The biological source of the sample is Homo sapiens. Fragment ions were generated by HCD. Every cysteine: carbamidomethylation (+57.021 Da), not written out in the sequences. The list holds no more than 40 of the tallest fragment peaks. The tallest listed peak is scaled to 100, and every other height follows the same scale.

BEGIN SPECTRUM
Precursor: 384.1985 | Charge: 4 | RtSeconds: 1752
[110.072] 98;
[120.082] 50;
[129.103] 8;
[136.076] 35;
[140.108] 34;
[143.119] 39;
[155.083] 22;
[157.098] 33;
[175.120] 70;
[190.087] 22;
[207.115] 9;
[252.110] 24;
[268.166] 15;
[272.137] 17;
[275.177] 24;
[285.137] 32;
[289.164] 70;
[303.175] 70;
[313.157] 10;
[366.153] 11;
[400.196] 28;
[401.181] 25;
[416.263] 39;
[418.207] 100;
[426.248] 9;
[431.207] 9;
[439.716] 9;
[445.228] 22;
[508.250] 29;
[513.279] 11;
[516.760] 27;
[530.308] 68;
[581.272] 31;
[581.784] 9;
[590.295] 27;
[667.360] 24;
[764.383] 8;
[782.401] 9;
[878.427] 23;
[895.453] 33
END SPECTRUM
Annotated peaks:
* 175.120 = y(1)
* 303.175 = y(2)
* 416.263 = y(3)
* 530.308 = y(4)
* 667.360 = y(5)
* 895.453 = y(7)
* 516.760 = y(8)++
* 590.295 = y(9)++
* 513.279 = y(4)-NH3
* 764.383 = y(6)-NH3
* 878.427 = y(7)-NH3
* 439.716 = y(7)-NH3++
* 508.250 = y(8)-NH3++
* 581.784 = y(9)-NH3++
* 157.098 = a(2)
* 155.083 = internal PG
* 252.110 = internal HN
* 268.166 = internal PGL
* 285.137 = internal FH
* 366.153 = internal HNN
* 110.072 = imm. H
* 120.082 = imm. F
Matches:
1. SPGLFHNNHNLQR [99%]
Mods: none
Error: +3.4 ppm
Matched intensity: 59%
Backbone bonds with an ion: 8 of 12
Protein match: Leucine-rich repeat-containing protein 15 (LRRC15, Q8TF66)
Location: 237-249
Protein's organism: Homo sapiens
Precursor neutral mass: 1532.765 Da
Residues the ladder does not order: S1-L4